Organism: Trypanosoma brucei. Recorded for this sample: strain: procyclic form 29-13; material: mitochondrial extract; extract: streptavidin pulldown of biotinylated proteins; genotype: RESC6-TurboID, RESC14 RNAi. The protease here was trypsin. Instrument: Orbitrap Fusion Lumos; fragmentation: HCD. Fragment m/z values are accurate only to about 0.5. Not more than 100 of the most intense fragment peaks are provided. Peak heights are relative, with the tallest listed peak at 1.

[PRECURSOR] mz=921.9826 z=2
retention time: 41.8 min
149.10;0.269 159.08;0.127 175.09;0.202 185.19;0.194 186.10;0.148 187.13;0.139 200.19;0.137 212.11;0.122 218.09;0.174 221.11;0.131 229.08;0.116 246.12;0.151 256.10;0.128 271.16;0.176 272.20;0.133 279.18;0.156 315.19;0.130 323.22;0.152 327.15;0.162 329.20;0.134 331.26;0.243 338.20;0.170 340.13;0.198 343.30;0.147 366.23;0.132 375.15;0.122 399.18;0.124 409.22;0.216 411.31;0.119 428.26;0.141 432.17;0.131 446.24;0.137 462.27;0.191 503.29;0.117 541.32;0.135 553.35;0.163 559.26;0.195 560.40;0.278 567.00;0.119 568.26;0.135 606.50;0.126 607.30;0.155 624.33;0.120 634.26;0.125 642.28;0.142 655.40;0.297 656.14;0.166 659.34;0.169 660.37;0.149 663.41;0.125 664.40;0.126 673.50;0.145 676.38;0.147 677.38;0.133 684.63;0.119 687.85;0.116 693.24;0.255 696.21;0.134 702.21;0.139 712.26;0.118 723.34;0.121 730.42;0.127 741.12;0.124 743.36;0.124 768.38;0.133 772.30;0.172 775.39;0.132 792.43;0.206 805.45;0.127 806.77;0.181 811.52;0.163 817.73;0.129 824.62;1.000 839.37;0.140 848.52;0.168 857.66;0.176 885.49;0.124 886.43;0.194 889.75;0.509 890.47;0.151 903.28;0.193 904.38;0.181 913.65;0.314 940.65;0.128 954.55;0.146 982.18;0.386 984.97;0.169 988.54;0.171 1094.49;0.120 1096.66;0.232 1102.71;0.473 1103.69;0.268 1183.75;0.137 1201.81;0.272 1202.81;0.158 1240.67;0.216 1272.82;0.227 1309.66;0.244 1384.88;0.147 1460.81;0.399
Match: SSGPGGQAVNVSETQIIAK, probability 99%
Molecular formula: C77H131N23O29; Theoretical neutral mass: 1841.9483 Da; Error: +1.3 ppm; Explained intensity: 22%; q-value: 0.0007; Source protein: Prokaryotic-type class I peptide chain release factors domain-containing protein (Tb10.70.7440, Q38CG3); Position in protein: 495-513; Neutral mass: 1841.951 Da
Fragment annotation:
175.09 b2
200.19 y2-H2O
218.09 y2
329.20 b4
331.26 y3
553.35 b7-H2O
624.33 b8-H2O
642.28 b8
673.50 y6
723.34 b9-H2O
806.77 y16++
889.75 y8
954.55 b11
988.54 y9
1102.71 y10
1103.69 y10 isotope
1201.81 y11
1202.81 y11 isotope
1272.82 y12